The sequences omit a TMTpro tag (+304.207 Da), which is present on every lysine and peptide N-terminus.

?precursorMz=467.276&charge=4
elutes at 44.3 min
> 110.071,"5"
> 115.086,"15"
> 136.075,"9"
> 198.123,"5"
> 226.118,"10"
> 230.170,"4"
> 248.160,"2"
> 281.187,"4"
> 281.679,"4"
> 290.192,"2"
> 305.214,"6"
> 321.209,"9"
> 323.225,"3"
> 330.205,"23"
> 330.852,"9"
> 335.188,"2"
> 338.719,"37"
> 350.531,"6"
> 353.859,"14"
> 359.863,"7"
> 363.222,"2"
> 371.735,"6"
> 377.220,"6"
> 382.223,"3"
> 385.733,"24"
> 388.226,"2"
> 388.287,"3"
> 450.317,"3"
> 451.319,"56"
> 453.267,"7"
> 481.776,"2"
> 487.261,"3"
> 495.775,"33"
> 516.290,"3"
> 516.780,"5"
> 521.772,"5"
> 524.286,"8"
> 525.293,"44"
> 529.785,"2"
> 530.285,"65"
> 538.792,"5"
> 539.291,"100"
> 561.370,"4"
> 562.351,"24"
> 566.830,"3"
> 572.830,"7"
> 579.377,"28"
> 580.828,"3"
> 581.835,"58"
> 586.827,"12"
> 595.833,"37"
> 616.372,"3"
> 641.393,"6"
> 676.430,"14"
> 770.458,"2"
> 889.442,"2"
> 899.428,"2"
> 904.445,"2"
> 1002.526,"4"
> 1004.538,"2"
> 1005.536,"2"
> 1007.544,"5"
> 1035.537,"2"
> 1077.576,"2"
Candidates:
- RTAHYGSLPQK (secure)
PTMs: only the fixed ones
Calculated monoisotopic mass: 1865.0769 Da
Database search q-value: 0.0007
Cleavage: one end was not made by the enzyme
Stretches of unproven order: R1-H4, Y5-G6
Interpreted peaks:
- 110.07: immonium H
- 136.08: immonium Y
- 198.12: int. PQ-CO
- 226.12: int. PQ
- 281.68: y2-NH3²⁺
- 290.19: y2²⁺
- 305.21: cleaved tag
- 330.21: y3-NH3²⁺
- 330.85: b6³⁺
- 338.72: y3²⁺
- 359.86: b7³⁺
- 377.22: b4-NH3²⁺
- 385.73: b4²⁺
- 451.32: y1
- 487.26: b6-NH3²⁺
- 495.78: b6²⁺
- 530.29: b7-H2O²⁺
- 539.29: b7²⁺
- 561.37: y2-H2O
- 562.35: y2-NH3
- 579.38: y2
- 586.83: b8-H2O²⁺
- 595.83: b8²⁺
- 616.37: b3-NH3
- 676.43: y3
- 770.46: b4
- 1077.58: b7

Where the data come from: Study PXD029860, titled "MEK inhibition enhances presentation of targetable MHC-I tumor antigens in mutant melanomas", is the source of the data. Sample: Homo sapiens. Recorded for this sample: strain: SK-MEL-28; material: melanoma cells. The peptides come from proteins digested with trypsin. The measurements used Orbitrap Exploris 480 as the mass spectrometer and HCD for fragmentation.